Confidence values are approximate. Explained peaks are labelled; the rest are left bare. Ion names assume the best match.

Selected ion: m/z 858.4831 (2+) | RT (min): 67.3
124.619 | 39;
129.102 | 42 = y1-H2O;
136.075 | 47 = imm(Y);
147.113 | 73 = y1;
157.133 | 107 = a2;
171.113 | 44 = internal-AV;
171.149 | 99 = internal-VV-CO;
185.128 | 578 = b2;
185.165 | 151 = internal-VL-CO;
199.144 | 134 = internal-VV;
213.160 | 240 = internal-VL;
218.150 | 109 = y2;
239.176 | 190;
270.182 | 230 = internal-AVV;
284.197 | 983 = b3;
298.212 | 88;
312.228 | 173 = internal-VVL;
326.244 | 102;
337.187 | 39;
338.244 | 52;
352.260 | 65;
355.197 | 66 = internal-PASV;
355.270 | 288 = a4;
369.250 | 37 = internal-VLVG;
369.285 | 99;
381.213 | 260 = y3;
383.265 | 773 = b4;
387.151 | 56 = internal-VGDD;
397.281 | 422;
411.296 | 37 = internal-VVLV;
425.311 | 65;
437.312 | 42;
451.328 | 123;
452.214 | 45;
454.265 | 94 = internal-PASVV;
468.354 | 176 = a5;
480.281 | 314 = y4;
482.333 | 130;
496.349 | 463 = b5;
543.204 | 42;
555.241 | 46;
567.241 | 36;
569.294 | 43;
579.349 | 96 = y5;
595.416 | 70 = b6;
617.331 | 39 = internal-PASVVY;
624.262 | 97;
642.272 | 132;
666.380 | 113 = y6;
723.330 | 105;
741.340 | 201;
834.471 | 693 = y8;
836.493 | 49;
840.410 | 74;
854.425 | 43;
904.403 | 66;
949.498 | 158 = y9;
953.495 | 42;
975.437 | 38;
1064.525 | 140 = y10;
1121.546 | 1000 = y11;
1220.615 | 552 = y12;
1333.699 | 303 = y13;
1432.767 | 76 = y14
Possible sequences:
1. LAVVLVGDDPASVVYAK (confidence 99%)
Modifications: none
Calculated mass: 1714.9505 Da
Precursor error: +0.6 ppm
Share of listed intensity explained: 78%
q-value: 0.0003
Order taken from the database: L1-A2, P10-A11

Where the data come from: Protease used: trypsin. Precursors were fragmented using HCD; instrument: Orbitrap Exploris 480.